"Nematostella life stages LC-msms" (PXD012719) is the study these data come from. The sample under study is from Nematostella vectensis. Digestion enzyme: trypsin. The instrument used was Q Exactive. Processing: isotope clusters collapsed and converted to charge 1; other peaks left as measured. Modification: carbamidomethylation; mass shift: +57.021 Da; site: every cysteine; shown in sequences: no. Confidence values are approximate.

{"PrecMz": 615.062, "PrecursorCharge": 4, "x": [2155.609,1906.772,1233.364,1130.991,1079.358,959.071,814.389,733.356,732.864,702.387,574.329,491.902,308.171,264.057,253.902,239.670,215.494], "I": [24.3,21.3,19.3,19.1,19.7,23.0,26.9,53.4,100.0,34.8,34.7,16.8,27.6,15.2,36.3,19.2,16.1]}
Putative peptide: AVHPEEELRGFAQYQQGIQTR
Probability correct: 90%
Calculated mass: 2456.2197 Da | Backbone bonds with an ion: 5 of 20 | Protein's organism: Nematostella vectensis | Precursor neutral mass: 2456.219 Da
Annotation: 308.171 is b3 | 574.329 is y5 | 702.387 is y6 | 732.864 is b13++ | 814.389 is b14++